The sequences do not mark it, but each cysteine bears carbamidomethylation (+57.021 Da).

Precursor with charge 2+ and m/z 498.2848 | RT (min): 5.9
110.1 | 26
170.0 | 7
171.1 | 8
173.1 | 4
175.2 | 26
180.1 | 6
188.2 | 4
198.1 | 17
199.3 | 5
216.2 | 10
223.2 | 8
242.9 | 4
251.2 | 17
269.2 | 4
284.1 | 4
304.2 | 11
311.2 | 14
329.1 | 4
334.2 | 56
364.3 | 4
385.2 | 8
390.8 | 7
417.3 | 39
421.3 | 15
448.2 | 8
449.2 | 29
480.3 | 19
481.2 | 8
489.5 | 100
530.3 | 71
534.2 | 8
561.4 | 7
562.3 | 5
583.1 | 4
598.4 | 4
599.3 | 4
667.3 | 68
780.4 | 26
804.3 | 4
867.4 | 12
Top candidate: QSIHILER
Probability correct: 0.75
Could also be: QSLHLIER (0.25)
Leucine and isoleucine cannot be told apart here.
Identified fragments for the first candidate:
prec-H2O++: 489.5
y4: 530.3
y5: 667.3
y5++: 334.2
y3: 417.3
b4-NH3: 449.2
y1: 175.2
y6: 780.4
Imm-H: 110.1
b2-H2O: 198.1
b3-H2O: 311.2
y7: 867.4
y2: 304.2
b2: 216.2
b4-H2O: 448.2
b5-H2O: 561.4
y6++: 390.8
a2: 188.2
b3: 329.1

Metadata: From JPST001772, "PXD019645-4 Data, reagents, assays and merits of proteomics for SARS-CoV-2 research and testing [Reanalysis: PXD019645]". The digestion used trypsin. Acquired on Orbitrap Fusion Lumos. Fragment tolerance: 0.5 m/z.